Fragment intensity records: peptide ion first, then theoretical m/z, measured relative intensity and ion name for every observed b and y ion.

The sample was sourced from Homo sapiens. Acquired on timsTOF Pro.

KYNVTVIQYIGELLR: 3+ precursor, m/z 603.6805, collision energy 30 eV
505.277;0.85 <b4>
530.330;0.79 <y4>
587.351;0.46 <y5>
606.325;0.38 <b5>
700.435;1.00 <y6>
705.393;0.55 <b6>
863.499;0.59 <y7>
946.536;0.76 <b8>
1109.599;0.97 <b9>

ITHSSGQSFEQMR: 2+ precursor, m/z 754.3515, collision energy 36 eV
439.230;0.41 <b4>
710.329;0.67 <y5>
711.342;0.58 <b7>
797.361;0.54 <y6>
925.420;0.59 <y7>
982.441;0.55 <y8>
1069.473;0.74 <y9>
1156.505;1.00 <y10>
1202.544;0.42 <b11>

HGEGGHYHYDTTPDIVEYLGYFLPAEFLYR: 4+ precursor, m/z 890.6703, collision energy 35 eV
448.237;0.46 <y7(2+)>
451.266;0.46 <y3>
577.226;0.47 <b10(2+)>
598.335;0.26 <y4>
678.274;0.41 <b12(2+)>
727.377;0.30 <y5>
784.313;0.28 <b14(2+)>
798.414;0.25 <y6>
840.856;0.41 <b15(2+)>
875.354;0.30 <b8>
890.390;0.52 <b16(2+)>
895.467;0.54 <y7>
954.911;1.00 <b17(2+)>
1008.551;0.27 <y8>
1036.443;0.47 <b18(2+)>
1092.985;0.51 <b19(2+)>
1121.495;0.32 <b20(2+)>
1155.620;0.04 <y9>
1203.027;0.78 <b21(2+)>
1276.561;0.41 <b22(2+)>
1375.704;0.30 <y11>

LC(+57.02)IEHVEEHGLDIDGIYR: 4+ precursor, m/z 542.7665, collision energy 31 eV
338.182;0.74 <y2>
508.288;0.72 <y4>
511.269;0.68 <y9(2+)>
602.774;0.88 <b10(2+)>
623.315;0.98 <y5>
659.316;0.68 <b11(2+)>
736.399;0.74 <y6>
758.376;0.33 <y13(2+)>
851.426;0.97 <y7>
891.426;0.90 <y15(2+)>
964.510;1.00 <y8>
1021.531;0.55 <y9>

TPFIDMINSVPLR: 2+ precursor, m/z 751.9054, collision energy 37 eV
385.256;0.73 <y3>
459.260;0.75 <b4>
571.356;0.44 <y5>
574.287;0.50 <b5>
685.399;1.00 <y6>
798.483;0.56 <y7>
929.524;0.47 <y8>
1044.551;0.65 <y9>
1157.635;0.50 <y10>
1304.703;0.62 <y11>

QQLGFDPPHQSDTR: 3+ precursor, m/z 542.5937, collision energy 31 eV
469.228;1.00 <y8(2+)>
574.778;0.78 <b10(2+)>
600.276;0.34 <y10(2+)>
606.284;0.79 <y5>
618.294;0.64 <b11(2+)>
685.328;0.29 <y12(2+)>
743.343;0.64 <y6>
786.378;0.61 <b7>
1052.476;0.79 <y9>

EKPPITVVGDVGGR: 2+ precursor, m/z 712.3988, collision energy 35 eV
355.198;0.53 <b3>
388.230;0.44 <y4>
560.279;0.21 <y6>
565.334;0.42 <b5>
659.347;0.35 <y7>
666.382;0.24 <b6>
758.416;0.18 <y8>
765.451;0.32 <b7>
859.463;1.00 <y9>
972.547;0.15 <y10>
1069.600;0.22 <y11>
1166.653;0.45 <y12>

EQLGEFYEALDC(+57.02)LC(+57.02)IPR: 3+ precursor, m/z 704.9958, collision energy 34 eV
258.108;0.70 <b2>
272.172;0.95 <y2>
385.256;0.56 <y3>
545.286;0.83 <y4>
557.257;0.72 <b5>
658.370;1.00 <y5>
704.325;0.60 <b6>
705.331;0.27 <y11(2+)>
818.401;0.60 <y6>
867.388;0.60 <b7>
933.428;0.40 <y7>
996.431;0.74 <b8>
1046.512;0.47 <y8>
1067.468;0.60 <b9>
1117.549;0.50 <y9>

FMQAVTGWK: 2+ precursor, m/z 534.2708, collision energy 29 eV
333.192;0.48 <y2>
390.214;0.47 <y3>
478.212;0.31 <b4>
491.261;0.52 <y4>
577.280;0.70 <b5>
590.330;0.36 <y5>
661.367;0.82 <y6>
789.425;1.00 <y7>
920.466;0.52 <y8>

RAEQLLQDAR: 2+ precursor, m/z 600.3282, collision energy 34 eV
246.156;1.00 <y2>
357.188;0.34 <b3>
485.247;0.56 <b4>
489.242;0.24 <y4>
598.331;0.45 <b5>
602.326;0.58 <y5>
711.415;0.87 <b6>
715.410;0.33 <y6>
839.473;0.34 <b7>
843.468;0.40 <y7>
954.500;0.79 <b8>
972.511;0.53 <y8>
1025.537;0.58 <b9>
1043.548;0.88 <y9>

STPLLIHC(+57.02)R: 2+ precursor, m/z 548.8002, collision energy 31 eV
335.150;0.90 <y2>
399.224;0.44 <b4>
472.209;0.47 <y3>
585.293;0.60 <y4>
698.377;0.87 <y5>
811.461;0.79 <y6>
908.513;1.00 <y7>
922.482;0.54 <b8>

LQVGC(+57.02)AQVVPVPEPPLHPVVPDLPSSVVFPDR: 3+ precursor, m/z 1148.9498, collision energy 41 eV
558.270;0.59 <b5>
629.308;0.87 <b6>
757.366;0.73 <b7>
856.435;0.64 <b8>
955.503;0.67 <b9>
1009.548;0.12 <b19(2+)>
1034.565;0.97 <y19(2+)>
1147.613;1.00 <y21(2+)>
1245.673;0.62 <y23(2+)>
1295.207;0.45 <y24(2+)>
1408.771;0.99 <y26(2+)>

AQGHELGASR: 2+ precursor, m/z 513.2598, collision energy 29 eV
390.210;0.07 <y4>
503.294;0.46 <y5>
523.226;0.34 <b5>
632.336;1.00 <y6>
769.395;0.34 <y7>
826.417;0.59 <y8>